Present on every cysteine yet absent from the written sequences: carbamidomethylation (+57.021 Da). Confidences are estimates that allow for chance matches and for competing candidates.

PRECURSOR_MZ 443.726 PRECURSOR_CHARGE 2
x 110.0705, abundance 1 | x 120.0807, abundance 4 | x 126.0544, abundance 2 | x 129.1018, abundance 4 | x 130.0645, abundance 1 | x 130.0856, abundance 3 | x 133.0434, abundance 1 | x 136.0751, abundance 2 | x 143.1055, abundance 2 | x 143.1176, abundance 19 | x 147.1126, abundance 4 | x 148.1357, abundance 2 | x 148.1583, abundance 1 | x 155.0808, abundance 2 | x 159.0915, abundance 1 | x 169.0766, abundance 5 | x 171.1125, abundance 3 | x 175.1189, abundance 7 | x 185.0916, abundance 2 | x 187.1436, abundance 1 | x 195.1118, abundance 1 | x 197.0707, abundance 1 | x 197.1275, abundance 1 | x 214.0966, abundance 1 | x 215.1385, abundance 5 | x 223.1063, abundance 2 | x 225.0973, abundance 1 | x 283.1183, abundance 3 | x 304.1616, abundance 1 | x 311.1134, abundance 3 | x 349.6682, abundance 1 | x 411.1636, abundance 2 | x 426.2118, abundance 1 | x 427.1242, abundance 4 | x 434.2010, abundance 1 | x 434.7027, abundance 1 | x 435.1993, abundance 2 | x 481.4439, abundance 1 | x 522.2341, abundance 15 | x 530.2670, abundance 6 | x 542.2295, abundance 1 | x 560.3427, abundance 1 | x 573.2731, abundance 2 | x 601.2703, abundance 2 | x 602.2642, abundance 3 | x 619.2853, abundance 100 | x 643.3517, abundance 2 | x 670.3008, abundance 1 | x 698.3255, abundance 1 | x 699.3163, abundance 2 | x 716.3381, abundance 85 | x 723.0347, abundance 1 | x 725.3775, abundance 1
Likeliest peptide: GLPPSMER - 99%
Modified residues: none | Theoretical neutral mass: 885.4378 Da | Explained intensity: 75% | Bond coverage: 6 of 7 | Observed mass: 885.437 Da
Labelled peaks: a_2+ (143.1176); b_2+ (171.1125); y_1+ (175.1189); int. PS (185.0916); int. PP (195.1118); y_2+ (304.1616); y_6-H2O++ (349.6682); y_3+ (435.1993); y_4+ (522.2341); int. PPSME (542.2295); y_5-H2O+ (601.2703); y_5-NH3+ (602.2642); y_5+ (619.2853); y_6-H2O+ (698.3255); y_6-NH3+ (699.3163); y_6+ (716.3381)

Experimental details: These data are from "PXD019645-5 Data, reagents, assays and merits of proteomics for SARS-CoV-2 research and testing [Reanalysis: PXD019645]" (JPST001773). Digestion of the proteins employed trypsin. Acquired on Orbitrap Fusion Lumos.